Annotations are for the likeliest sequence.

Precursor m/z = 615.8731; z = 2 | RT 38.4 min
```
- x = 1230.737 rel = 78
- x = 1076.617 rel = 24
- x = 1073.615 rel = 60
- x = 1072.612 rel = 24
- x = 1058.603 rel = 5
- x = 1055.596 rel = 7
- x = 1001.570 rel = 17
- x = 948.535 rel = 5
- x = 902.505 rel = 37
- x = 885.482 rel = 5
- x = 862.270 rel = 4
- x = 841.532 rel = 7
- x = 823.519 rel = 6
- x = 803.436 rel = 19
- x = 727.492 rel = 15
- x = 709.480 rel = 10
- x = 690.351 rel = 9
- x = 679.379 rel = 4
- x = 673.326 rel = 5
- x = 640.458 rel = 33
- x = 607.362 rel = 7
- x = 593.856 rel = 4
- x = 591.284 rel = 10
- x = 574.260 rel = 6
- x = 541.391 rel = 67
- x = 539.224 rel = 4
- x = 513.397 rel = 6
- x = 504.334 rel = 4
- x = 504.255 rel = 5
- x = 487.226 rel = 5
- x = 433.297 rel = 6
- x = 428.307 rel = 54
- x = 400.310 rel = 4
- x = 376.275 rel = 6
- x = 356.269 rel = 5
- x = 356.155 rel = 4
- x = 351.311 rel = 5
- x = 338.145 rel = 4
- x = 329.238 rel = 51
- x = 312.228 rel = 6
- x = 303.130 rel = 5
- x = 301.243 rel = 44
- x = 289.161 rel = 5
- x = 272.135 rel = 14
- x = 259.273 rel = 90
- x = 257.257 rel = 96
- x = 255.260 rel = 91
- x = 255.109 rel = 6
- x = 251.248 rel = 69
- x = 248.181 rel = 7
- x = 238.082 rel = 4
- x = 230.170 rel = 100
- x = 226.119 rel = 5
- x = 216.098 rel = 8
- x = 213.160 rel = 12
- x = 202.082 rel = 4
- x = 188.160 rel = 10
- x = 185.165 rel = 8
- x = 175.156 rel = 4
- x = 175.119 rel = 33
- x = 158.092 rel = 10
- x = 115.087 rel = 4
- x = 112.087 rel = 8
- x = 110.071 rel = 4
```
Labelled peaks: 175.12 -> y1, 289.16 -> y2, 504.26 -> y4, 591.28 -> y5, 690.35 -> y6, 803.44 -> y7, 902.51 -> y8, 329.24 -> b1, 428.31 -> b2, 541.39 -> b3, 640.46 -> b4, 727.49 -> b5, 841.53 -> b6, 158.09 -> y1-NH3, 272.14 -> y2-NH3, 487.23 -> y4-NH3, 574.26 -> y5-NH3, 673.33 -> y6-NH3, 885.48 -> y8-NH3, 709.48 -> b5-H2O, 823.52 -> b6-H2O, 301.24 -> a1, 400.31 -> a2, 513.40 -> a3, 607.36 -> parent-NH3^2, 1230.74 -> parent, 303.13 -> internal SNT, 312.23 -> internal VLV, 112.09 -> immonium R-NH3, 230.17 -> tag ion
Leading candidate: (+229.16)-VVLVSNTNR
Confidence: 99%
Other candidates: none
Mods: a TMT 6/10/11-plex tag on the N-terminus; Chemical formula: C50[13C]4H96N15[15N]O16; Bonds covered: 8 of 8; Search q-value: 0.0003; Source protein: Coiled-coil domain-containing protein (KIW84_050018, A0A9D5ABG0); Location: 137-145; Observed mass: 1229.732 Da

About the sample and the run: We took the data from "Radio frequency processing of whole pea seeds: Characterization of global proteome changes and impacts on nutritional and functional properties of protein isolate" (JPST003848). Derived from Lathyrus oleraceus subsp. oleraceus. Sample conditions: material: seed protein isolate. The enzyme used for digestion was trypsin. MS used: Q Exactive.